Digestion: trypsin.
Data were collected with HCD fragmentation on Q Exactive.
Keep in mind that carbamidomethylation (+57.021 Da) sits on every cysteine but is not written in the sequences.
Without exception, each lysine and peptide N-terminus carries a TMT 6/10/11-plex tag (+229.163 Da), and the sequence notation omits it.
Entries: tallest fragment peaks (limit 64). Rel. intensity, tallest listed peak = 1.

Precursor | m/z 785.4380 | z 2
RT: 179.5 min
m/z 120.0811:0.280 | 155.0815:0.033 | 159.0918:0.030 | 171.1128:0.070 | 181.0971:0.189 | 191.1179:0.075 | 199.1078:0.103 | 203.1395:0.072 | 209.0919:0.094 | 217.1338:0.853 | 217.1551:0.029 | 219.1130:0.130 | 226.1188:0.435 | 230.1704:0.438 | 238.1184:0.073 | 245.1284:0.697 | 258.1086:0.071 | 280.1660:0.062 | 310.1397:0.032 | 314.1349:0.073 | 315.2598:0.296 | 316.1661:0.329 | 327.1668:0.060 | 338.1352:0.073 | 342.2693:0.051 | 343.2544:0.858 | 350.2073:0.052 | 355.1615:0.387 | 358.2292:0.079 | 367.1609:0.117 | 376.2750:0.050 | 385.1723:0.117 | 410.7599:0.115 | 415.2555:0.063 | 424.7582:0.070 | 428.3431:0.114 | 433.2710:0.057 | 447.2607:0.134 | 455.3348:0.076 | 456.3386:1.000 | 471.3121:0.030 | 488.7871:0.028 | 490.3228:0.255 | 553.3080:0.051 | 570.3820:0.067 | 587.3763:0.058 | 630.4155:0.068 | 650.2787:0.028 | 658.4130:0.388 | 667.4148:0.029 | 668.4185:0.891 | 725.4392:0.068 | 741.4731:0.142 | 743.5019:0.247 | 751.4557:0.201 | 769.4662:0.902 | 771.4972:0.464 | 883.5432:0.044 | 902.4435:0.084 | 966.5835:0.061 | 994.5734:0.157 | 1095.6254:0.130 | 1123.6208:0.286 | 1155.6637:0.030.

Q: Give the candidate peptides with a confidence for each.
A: ILPDTPQEPFAL (99%)

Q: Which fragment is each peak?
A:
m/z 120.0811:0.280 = imm F | 155.0815:0.033 = unassigned | 159.0918:0.030 = unassigned | 171.1128:0.070 = internal TP-28 | 181.0971:0.189 = internal TP-18 | 191.1179:0.075 = internal FA-28 | 199.1078:0.103 = internal TP | 203.1395:0.072 = y_2 | 209.0919:0.094 = unassigned | 217.1338:0.853 = internal PF-28 | 217.1551:0.029 = unassigned | 219.1130:0.130 = internal FA | 226.1188:0.435 = internal PQ | 230.1704:0.438 = cleaved tag | 238.1184:0.073 = unassigned | 245.1284:0.697 = internal PF | 258.1086:0.071 = internal QE | 280.1660:0.062 = unassigned | 310.1397:0.032 = unassigned | 314.1349:0.073 = internal PDT | 315.2598:0.296 = a_1 | 316.1661:0.329 = internal PFA | 327.1668:0.060 = internal TPQ | 338.1352:0.073 = unassigned | 342.2693:0.051 = unassigned | 343.2544:0.858 = b_1 | 350.2073:0.052 = y_3 | 355.1615:0.387 = internal PQE | 358.2292:0.079 = unassigned | 367.1609:0.117 = unassigned | 376.2750:0.050 = unassigned | 385.1723:0.117 = unassigned | 410.7599:0.115 = unassigned | 415.2555:0.063 = unassigned | 424.7582:0.070 = unassigned | 428.3431:0.114 = a_2 | 433.2710:0.057 = unassigned | 447.2607:0.134 = y_4 | 455.3348:0.076 = unassigned | 456.3386:1.000 = b_2 | 471.3121:0.030 = unassigned | 488.7871:0.028 = unassigned | 490.3228:0.255 = unassigned | 553.3080:0.051 = unassigned | 570.3820:0.067 = unassigned | 587.3763:0.058 = unassigned | 630.4155:0.068 = unassigned | 650.2787:0.028 = unassigned | 658.4130:0.388 = unassigned | 667.4148:0.029 = unassigned | 668.4185:0.891 = b_4 | 725.4392:0.068 = unassigned | 741.4731:0.142 = a_5 | 743.5019:0.247 = unassigned | 751.4557:0.201 = b_5-18 | 769.4662:0.902 = b_5 | 771.4972:0.464 = unassigned | 883.5432:0.044 = unassigned | 902.4435:0.084 = unassigned | 966.5835:0.061 = a_7 | 994.5734:0.157 = b_7 | 1095.6254:0.130 = a_8 | 1123.6208:0.286 = b_8 | 1155.6637:0.030 = unassigned.